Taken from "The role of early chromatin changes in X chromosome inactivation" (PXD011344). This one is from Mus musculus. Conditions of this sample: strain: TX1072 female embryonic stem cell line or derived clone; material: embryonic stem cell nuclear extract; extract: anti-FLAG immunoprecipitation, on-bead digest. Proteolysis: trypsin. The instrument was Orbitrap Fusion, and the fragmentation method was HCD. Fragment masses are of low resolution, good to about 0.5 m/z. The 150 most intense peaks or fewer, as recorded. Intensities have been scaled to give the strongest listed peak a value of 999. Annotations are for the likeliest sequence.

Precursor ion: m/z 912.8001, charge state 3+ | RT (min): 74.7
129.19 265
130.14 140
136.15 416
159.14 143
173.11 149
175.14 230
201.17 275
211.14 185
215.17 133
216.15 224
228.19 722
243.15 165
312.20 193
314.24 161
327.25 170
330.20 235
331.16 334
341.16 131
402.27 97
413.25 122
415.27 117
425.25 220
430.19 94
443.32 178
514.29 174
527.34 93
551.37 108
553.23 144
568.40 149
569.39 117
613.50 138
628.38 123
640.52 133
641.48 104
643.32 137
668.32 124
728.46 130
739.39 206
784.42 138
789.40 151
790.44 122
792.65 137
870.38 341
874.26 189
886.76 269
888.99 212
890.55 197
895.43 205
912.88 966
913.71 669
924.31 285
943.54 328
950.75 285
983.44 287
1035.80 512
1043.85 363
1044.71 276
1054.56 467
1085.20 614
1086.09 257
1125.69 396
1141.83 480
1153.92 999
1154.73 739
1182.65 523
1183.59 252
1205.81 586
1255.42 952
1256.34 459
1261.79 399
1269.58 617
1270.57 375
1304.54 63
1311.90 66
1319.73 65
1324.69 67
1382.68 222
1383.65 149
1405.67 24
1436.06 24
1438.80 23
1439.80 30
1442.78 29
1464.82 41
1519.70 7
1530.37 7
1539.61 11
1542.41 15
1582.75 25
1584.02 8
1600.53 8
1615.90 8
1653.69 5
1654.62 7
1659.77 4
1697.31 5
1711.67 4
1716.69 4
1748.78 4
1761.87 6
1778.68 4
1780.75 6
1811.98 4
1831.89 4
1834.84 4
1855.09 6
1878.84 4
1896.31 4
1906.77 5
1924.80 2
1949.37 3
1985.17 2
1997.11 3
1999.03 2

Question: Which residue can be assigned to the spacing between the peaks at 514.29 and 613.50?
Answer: The gap comes to 99.21. The residue that fits is valine (V), residue mass 99.07.

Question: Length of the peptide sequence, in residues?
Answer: Residues: 24.

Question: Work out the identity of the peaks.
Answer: y22++ (1255.42), b2 (228.19), y19++ (1085.20), y21++ (1205.81), y18++ (1035.80), y20++ (1141.83), imm. Y (136.15), y8 (943.54), y1-H2O (129.19), b16-NH3++ or b16-H2O++ (888.99), b2-NH3 (211.14), y4 (514.29), b3 (327.25), b5 (568.40), y5 (613.50), y6 (728.46), y3 (413.25), b5-NH3 (551.37), b13 (1464.82), y13-NH3 (1439.80), y13-H2O (1438.80), y17 (1999.03)

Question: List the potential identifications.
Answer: VQVQLVAEREQALSELSQDVTCYK, 99%

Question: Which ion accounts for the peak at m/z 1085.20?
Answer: Assignment for m/z 1085.20: y19++, i.e. the last 19 residues (VAEREQALSELSQDVTCYK), charge 2+.

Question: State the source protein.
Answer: Kinesin-like protein KIF20B (Kif20b, Q80WE4), residues 1091 to 1114.